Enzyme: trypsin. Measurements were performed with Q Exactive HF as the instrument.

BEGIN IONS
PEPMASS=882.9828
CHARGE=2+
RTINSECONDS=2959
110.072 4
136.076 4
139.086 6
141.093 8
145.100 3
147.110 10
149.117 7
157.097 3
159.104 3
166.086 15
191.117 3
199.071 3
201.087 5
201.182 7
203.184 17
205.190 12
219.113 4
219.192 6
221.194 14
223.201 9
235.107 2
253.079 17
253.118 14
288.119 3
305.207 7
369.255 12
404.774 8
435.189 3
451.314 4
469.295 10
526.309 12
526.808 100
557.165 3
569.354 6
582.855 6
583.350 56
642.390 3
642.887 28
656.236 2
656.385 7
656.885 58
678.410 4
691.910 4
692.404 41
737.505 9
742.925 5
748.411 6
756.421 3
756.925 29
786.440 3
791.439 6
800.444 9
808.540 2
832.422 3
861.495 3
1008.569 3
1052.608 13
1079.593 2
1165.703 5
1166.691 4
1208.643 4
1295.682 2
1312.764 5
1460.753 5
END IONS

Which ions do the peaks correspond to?
166.086: y1+
253.118: y2+
737.505: b1+
808.540: b2+
1052.608: b4+
1165.703: b5+
583.350: b5++
1312.764: b6+
656.885: b6++
692.404: b7++
756.925: b8++
800.444: b9++
235.107: y2-H2O+
435.189: y4-H2O+
748.411: b8-NH3++
791.439: b9-H2O++
191.117: internal-FA-CO
201.087: internal-AE
219.113: internal-FA
288.119: internal-AES

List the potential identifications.
(+304.21)-K(+304.21)AEDLFAESF - 99%